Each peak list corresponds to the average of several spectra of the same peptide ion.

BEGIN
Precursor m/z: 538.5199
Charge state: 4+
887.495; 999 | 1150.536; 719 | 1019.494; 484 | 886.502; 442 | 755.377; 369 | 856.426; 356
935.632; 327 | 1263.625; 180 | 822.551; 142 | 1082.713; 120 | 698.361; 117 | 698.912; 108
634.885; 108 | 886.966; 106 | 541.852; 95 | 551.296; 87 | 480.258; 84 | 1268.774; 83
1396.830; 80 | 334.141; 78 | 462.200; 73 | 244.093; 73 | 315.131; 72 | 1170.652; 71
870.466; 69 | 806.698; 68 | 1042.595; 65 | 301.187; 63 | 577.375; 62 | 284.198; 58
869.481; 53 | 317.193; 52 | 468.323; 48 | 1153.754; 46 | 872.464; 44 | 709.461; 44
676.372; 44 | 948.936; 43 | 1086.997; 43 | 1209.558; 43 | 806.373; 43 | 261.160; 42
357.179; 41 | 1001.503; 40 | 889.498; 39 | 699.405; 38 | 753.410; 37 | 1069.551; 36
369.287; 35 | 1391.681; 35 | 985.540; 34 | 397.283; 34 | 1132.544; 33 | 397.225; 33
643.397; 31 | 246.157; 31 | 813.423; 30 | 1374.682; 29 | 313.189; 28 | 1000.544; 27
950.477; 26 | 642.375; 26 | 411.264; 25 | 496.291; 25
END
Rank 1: PTVIFADQIM[Oxidation]YTGFAYAAR - 98%
Modified residues: oxidation on M10
Theoretical neutral mass: 2150.0507 Da
Bonds covered: 11 of 18
Species: Escherichia coli
Annotation: y2 246.16 | ADQ internal 315.13 | y3 317.19 | FAD internal 334.14 | DQI internal 357.18 | b4 411.26 | FADQ internal 462.20 | y4 480.26 | y5 551.30 | y6 698.36 | y7 755.38 | y8 856.43 | b8 872.46 | b9 985.54 | y9-H2O 1001.50 | y9 1019.49

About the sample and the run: Material from Escherichia coli was analysed. For these spectra the fragmentation method was HCD.